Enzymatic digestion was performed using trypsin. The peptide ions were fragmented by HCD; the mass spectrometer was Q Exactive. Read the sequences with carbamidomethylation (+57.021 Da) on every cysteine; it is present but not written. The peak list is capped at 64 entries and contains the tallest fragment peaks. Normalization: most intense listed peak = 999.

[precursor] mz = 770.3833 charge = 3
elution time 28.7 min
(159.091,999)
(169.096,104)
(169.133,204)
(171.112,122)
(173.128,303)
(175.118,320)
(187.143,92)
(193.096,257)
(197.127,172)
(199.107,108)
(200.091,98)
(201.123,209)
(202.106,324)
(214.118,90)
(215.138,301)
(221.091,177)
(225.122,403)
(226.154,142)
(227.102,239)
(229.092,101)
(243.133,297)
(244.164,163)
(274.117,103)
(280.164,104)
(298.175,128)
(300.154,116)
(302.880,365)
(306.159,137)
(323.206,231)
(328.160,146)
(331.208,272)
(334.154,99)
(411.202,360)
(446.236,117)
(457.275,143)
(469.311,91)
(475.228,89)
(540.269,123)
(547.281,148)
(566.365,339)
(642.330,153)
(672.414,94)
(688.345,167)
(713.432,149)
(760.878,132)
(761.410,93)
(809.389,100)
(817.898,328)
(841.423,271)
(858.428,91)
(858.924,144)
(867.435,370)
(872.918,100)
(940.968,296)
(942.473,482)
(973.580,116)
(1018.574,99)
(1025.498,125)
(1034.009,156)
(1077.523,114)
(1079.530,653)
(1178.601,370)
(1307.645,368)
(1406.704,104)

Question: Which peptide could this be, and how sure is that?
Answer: [+42.0106]-ISWFVNNVEVHTAQTQTHR - 0.85

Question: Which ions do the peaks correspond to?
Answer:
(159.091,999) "immonium W"
(169.096,104) "none"
(169.133,204) "none"
(171.112,122) "none"
(173.128,303) "none"
(175.118,320) "y_1"
(187.143,92) "none"
(193.096,257) "none"
(197.127,172) "none"
(199.107,108) "none"
(200.091,98) "none"
(201.123,209) "none"
(202.106,324) "none"
(214.118,90) "VN internal"
(215.138,301) "a_2"
(221.091,177) "none"
(225.122,403) "b_2-H2O"
(226.154,142) "none"
(227.102,239) "none"
(229.092,101) "NN internal"
(243.133,297) "b_2"
(244.164,163) "none"
(274.117,103) "SW internal"
(280.164,104) "none"
(298.175,128) "none"
(300.154,116) "none"
(302.880,365) "none"
(306.159,137) "WF-CO internal"
(323.206,231) "none"
(328.160,146) "VNN internal"
(331.208,272) "none"
(334.154,99) "WF internal"
(411.202,360) "b_3-H2O"
(446.236,117) "none"
(457.275,143) "none"
(469.311,91) "none"
(475.228,89) "FVNN internal"
(540.269,123) "y_9(2+)"
(547.281,148) "none"
(566.365,339) "none"
(642.330,153) "y_5"
(672.414,94) "none"
(688.345,167) "none"
(713.432,149) "none"
(760.878,132) "y_13(2+)"
(761.410,93) "none"
(809.389,100) "y_14-NH3(2+)"
(817.898,328) "y_14(2+)"
(841.423,271) "y_7"
(858.428,91) "y_15-H2O(2+)"
(858.924,144) "y_15-NH3(2+)"
(867.435,370) "y_15(2+)"
(872.918,100) "none"
(940.968,296) "y_16(2+)"
(942.473,482) "y_8"
(973.580,116) "none"
(1018.574,99) "none"
(1025.498,125) "y_17-NH3(2+)"
(1034.009,156) "y_17(2+)"
(1077.523,114) "y_18(2+)"
(1079.530,653) "y_9"
(1178.601,370) "y_10"
(1307.645,368) "y_11"
(1406.704,104) "y_12"

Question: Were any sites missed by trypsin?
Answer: No.